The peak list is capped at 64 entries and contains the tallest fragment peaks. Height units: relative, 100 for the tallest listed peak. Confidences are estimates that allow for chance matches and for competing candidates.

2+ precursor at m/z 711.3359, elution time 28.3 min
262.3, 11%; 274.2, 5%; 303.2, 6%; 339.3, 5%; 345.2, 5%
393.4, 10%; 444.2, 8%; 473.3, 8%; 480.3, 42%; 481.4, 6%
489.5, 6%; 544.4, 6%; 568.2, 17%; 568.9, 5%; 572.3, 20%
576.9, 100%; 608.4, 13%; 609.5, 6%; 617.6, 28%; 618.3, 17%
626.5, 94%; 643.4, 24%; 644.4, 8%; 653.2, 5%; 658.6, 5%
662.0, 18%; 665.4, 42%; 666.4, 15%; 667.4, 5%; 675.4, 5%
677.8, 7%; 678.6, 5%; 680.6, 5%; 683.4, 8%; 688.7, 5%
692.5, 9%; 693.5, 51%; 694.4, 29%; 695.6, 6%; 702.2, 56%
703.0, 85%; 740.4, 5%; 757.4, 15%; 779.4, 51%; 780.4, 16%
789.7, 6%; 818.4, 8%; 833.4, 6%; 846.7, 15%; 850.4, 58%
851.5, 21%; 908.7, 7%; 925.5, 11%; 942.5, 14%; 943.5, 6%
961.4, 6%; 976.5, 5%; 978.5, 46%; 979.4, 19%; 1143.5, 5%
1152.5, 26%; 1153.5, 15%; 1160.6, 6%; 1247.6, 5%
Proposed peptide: VAVC[Propionamide]QANGQSMSR (probable)
PTMs: propionamide on C4; Monoisotopic mass: 1420.6551 Da; Error: +1.5 ppm; Matched intensity: 68%; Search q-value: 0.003; Source protein: Uncharacterized protein (A0A8W8KNR0); Residues the ladder does not order: none
Ions assigned: y2 = 262.3 | y3 = 393.4 | b4 = 444.2 | y4 = 480.3 | y4 iso1 = 481.4 | a5 = 544.4 | b5 = 572.3 | y10^2+ = 576.9 | y5 = 608.4 | y5 iso1 = 609.5 | y11^2+ = 626.5 | b6 = 643.4 | b6 iso1 = 644.4 | y12^2+ = 662.0 | y6 = 665.4 | y6 iso1 = 666.4 | p-18^2+ = 702.2 | b7-17 = 740.4 | b7 = 757.4 | y7 = 779.4 | y7 iso1 = 780.4 | y8-17 = 833.4 | y8 = 850.4 | y8 iso1 = 851.5 | b9-17 = 925.5 | b9 = 942.5 | b9 iso1 = 943.5 | y9-17 = 961.4 | y9 = 978.5 | y9 iso1 = 979.4 | b11-17 = 1143.5 | y10 = 1152.5 | y10 iso1 = 1153.5 | b11 = 1160.6 | b12 = 1247.6

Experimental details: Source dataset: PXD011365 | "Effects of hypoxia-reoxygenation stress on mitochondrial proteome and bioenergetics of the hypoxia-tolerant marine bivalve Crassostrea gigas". Species sampled: Magallana gigas. Recorded for this sample: material: gill mitochondria; extract: phosphoprotein-enriched mitochondrial proteins. The protein sample was treated with trypsin for digestion. The spectra were recorded with CID fragmentation. MS2 resolution: low (0.5 m/z tolerance).